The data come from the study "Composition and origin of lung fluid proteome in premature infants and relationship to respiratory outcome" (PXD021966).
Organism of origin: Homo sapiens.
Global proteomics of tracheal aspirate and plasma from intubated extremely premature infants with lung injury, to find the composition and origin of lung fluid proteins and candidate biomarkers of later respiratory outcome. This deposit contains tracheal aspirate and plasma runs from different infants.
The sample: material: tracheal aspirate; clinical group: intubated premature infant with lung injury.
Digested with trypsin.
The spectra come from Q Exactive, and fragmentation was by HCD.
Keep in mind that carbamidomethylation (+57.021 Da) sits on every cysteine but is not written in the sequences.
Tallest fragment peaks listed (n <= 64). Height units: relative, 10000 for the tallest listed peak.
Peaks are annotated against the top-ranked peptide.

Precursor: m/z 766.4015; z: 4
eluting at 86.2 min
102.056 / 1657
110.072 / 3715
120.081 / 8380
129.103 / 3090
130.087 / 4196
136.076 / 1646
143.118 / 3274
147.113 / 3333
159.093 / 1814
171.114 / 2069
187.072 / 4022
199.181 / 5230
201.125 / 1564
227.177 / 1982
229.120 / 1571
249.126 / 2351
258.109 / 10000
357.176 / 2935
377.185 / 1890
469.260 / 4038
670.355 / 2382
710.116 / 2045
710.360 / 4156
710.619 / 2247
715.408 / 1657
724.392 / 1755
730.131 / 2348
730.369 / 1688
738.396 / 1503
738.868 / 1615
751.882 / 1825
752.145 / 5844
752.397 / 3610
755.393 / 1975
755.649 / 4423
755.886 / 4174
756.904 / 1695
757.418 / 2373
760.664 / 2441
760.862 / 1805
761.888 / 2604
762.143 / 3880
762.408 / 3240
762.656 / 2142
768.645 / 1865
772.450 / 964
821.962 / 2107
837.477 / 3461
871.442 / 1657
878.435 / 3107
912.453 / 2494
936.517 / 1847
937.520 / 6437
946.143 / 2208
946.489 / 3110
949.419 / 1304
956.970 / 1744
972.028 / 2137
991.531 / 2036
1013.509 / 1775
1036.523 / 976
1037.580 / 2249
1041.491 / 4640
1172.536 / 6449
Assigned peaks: 147.113 -> y1 | 670.355 -> y6 | 937.520 -> y9 | 469.260 -> y9²⁺ | 760.862 -> y14²⁺ | 956.970 -> y18²⁺ | 1013.509 -> y19²⁺ | 871.442 -> y24³⁺ | 946.143 -> y26³⁺ | 227.177 -> b2 | 724.392 -> b6 | 837.477 -> b7 | 936.517 -> b8 | 1037.580 -> b9 | 715.408 -> b13²⁺ | 129.103 -> y1-H2O | 130.087 -> y1-NH3 | 752.397 -> y7-NH3 | 912.453 -> y17-H2O²⁺ | 199.181 -> a2 | 761.888 -> precursor-H2O⁴⁺ | 762.143 -> precursor-NH3⁴⁺ | 110.072 -> H immonium | 120.081 -> F immonium
Possible identities:
1. LLSHCLLVTLAAHLPAEFTPAVHASLDK plus a calcium ion in place of two protons (+37.947 Da), site not determined (40%)